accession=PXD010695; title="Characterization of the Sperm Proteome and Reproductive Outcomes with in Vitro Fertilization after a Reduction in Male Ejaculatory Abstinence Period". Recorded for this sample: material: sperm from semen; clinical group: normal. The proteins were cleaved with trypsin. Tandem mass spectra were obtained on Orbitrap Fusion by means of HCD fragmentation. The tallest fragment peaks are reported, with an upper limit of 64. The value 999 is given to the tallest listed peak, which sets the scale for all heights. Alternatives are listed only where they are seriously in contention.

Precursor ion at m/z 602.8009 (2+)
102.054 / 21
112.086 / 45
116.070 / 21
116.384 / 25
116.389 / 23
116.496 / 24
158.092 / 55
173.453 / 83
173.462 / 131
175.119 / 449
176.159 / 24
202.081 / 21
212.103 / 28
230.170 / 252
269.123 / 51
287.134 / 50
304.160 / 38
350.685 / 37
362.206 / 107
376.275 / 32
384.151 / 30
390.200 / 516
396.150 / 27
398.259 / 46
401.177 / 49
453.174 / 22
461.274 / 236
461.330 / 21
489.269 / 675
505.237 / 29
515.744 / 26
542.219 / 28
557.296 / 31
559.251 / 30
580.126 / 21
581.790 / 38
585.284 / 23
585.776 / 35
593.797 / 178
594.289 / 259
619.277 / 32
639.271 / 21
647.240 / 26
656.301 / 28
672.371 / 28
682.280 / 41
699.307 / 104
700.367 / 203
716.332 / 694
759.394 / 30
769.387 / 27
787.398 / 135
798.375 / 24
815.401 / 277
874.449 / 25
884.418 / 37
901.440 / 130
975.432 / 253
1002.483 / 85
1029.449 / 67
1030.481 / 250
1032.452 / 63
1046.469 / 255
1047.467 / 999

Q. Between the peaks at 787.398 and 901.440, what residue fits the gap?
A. Gap: 114.042 | Match: asparagine (N) | Residue mass: 114.043

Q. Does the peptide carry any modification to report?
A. Yes, as follows: a TMT 6/10/11-plex tag on the N-terminus and carbamidomethylation on C1.

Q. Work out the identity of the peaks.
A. E immonium (102.054), R-NH3 immonium (112.086), y1-NH3 (158.092), y1 (175.119), internal NS (202.081), internal PN (212.103), tag ion (230.170), y2-NH3 (287.134), y2 (304.160), a1 (362.206), b1 (390.200), y3-NH3 (401.177), a2 (461.274), b2 (489.269), y4 (505.237), internal PNSNE (542.219), precursor-H2O(2+) (593.797), precursor-NH3(2+) (594.289), y5 (619.277), a4 (672.371), y6-NH3 (699.307), b4 (700.367), y6 (716.332), b5-H2O (769.387), b5 (787.398), y7-NH3 (798.375), y7 (815.401), b6-NH3 (884.418), b6 (901.440), a7 (1002.483), b7 (1030.481)

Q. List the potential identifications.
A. (tmt)-C(cam)VPNSNER (prob. 0.99)